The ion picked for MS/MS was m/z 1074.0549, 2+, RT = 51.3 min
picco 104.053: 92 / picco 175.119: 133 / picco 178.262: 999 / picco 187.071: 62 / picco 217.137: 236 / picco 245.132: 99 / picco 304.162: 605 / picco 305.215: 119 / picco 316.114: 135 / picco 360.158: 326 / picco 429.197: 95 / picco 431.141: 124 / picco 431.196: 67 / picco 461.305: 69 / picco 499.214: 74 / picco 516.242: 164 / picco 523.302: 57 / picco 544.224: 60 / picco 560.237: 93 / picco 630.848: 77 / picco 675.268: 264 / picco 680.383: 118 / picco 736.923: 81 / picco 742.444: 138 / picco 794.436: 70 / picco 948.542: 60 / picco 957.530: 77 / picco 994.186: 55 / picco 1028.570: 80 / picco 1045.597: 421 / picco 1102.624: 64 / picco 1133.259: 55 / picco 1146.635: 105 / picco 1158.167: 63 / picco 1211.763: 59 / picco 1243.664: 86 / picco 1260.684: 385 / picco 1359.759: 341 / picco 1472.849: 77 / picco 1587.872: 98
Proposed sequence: MLDAEDIVNTPK[+304.2071]PDER
Confidence: confident, 99%
Chemical formula: C85[13C]7H152N22[15N]2O32S
Monoisotopic mass: 2146.0901 Da
Precursor mass error: +2.4 ppm
Cleavages seen: 13 of 15
From protein: Alpha-actinin-2 (Actn2, Q9JI91)
Protein's organism: Mus musculus
Measured neutral mass: 2146.095 Da
Order not shown by the fragments: M1-L2, P13-D14
Matched peaks:
ion	m/z
y2	304.162
y6	1045.597
y8	1260.684
y9	1359.759
b3	360.158
b6	675.268
a2	217.137
y4	516.242
int. PK[+304.2071]PD	742.444
int. DAE	316.114
y1	175.119
int. DAED	431.141
intact tag	305.215
y9++	680.383
y7	1146.635
b2	245.132
y11	1587.872
int. LDAE	429.197
b5	560.237
immonium M	104.053
y8-NH3	1243.664
y10++	736.923
y6-NH3	1028.570
y10	1472.849
y8++	630.848
y4-NH3	499.214
y11++	794.436
b4	431.196
int. DA	187.071
y5	948.542

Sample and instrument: The sample analysed here came from Mus musculus. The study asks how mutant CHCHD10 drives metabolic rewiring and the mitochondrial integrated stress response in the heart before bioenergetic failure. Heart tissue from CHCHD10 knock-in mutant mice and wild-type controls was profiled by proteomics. Recorded for this sample: material: heart. Digestion: trypsin. These are HCD spectra acquired on Orbitrap Fusion Lumos.